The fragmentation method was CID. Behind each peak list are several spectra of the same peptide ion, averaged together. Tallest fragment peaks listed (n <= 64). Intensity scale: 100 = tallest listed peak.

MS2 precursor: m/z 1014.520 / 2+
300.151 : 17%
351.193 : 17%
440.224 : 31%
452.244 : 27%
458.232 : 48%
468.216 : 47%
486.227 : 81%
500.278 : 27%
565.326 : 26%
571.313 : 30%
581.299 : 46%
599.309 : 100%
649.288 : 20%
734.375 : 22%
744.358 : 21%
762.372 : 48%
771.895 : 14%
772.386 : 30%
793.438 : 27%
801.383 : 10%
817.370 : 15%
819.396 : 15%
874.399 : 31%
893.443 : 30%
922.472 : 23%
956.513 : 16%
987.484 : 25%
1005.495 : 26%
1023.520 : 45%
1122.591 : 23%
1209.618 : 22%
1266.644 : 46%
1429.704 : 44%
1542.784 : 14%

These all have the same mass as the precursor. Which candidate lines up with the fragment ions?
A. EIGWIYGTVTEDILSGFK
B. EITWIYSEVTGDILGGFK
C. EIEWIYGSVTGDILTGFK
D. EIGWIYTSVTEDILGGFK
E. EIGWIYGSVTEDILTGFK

Choice E, EIGWIYGSVTEDILTGFK.

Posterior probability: 99%
Fragment matches: 300.151 b3 | 452.244 y4 | 458.232 a4 | 468.216 b4-H2O | 486.227 b4 | 565.326 y5 | 571.313 a5 | 581.299 b5-H2O | 599.309 b5 | 734.375 a6 | 744.358 b6-H2O | 762.372 b6 | 771.895 y14^2 | 793.438 y7 | 801.383 b7-H2O | 819.396 b7 | 893.443 y16^2 | 922.472 y8 | 987.484 b9-H2O | 1005.495 b9 | 1023.520 y9 | 1122.591 y10 | 1209.618 y11 | 1266.644 y12 | 1429.704 y13 | 1542.784 y14